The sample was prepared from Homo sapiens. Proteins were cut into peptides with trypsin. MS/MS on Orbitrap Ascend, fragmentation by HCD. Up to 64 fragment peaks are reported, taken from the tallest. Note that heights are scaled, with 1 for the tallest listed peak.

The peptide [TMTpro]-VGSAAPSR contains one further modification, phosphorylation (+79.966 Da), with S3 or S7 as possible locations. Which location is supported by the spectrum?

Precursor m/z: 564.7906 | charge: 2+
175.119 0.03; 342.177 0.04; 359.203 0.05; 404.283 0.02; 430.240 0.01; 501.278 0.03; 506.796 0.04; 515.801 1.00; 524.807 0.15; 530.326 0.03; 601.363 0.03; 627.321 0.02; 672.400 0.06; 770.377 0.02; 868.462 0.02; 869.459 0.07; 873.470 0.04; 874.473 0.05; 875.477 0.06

S3 accounts for y3 at 359.203, y5 at 501.278 and b5 at 770.377, which S7 cannot do. S3 is the site: [TMTpro]-VGS[Phospho]AAPSR.

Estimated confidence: 0.99
Peak annotations: y1 = 175.119, y3-NH3 = 342.177, y3 = 359.203, b1 = 404.283, y4 = 430.240, y5 = 501.278, parent-H3PO4^2+ = 515.801, b3-H3PO4 = 530.326, b4-H3PO4 = 601.363, y7-H3PO4 = 627.321, b5-H3PO4 = 672.400, b5 = 770.377